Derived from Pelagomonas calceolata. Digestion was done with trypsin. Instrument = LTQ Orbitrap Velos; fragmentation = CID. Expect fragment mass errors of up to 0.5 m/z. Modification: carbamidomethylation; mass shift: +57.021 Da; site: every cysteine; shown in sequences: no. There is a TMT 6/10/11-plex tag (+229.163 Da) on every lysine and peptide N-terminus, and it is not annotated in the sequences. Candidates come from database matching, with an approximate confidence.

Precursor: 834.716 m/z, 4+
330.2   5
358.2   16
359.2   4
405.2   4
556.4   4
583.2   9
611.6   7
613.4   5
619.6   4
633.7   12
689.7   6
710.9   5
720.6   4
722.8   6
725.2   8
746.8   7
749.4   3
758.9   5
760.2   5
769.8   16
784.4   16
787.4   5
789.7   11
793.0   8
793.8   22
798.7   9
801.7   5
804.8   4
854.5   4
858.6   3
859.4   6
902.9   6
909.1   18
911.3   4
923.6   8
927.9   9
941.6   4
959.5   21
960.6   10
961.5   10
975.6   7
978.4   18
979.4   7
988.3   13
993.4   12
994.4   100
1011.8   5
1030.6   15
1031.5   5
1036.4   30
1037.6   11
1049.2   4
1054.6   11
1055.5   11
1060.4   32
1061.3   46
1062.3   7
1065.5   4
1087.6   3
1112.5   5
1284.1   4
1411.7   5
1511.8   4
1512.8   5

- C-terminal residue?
  R (arginine).

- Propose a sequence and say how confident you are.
  1. QPTGPPKTPEESLAGKAPLSAGETER, probability 99%

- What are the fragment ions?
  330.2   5 a1
358.2   16 b1
359.2   4 b1 13C
405.2   4 y3
556.4   4 b3
583.2   9 b7++
611.6   7 unknown
613.4   5 b4
619.6   4 unknown
633.7   12 b8++
689.7   6 unknown
710.9   5 unknown
720.6   4 unknown
722.8   6 unknown
725.2   8 unknown
746.8   7 unknown
749.4   3 y7
758.9   5 unknown
760.2   5 unknown
769.8   16 b16+++
784.4   16 unknown
787.4   5 unknown
789.7   11 unknown
793.0   8 unknown
793.8   22 unknown
798.7   9 unknown
801.7   5 unknown
804.8   4 unknown
854.5   4 b12++
858.6   3 y15++
859.4   6 unknown
902.9   6 unknown
909.1   18 unknown
911.3   4 b13++
923.6   8 unknown
927.9   9 y23+++
941.6   4 y9-H2O
959.5   21 y9
960.6   10 y9 13C
961.5   10 y24+++
975.6   7 unknown
978.4   18 unknown
979.4   7 unknown
988.3   13 unknown
993.4   12 unknown
994.4   100 unknown
1011.8   5 unknown
1030.6   15 y10
1031.5   5 y10 13C
1036.4   30 y18++
1037.6   11 unknown
1049.2   4 unknown
1054.6   11 b25+++
1055.5   11 unknown
1060.4   32 unknown
1061.3   46 unknown
1062.3   7 unknown
1065.5   4 unknown
1087.6   3 unknown
1112.5   5 unknown
1284.1   4 unknown
1411.7   5 unknown
1511.8   4 unknown
1512.8   5 unknown

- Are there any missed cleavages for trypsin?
  The number of missed sites is 2: after K7 and K16.

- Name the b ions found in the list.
  b1, b3, b4, b7, b8, b12, b13, b16 and b25.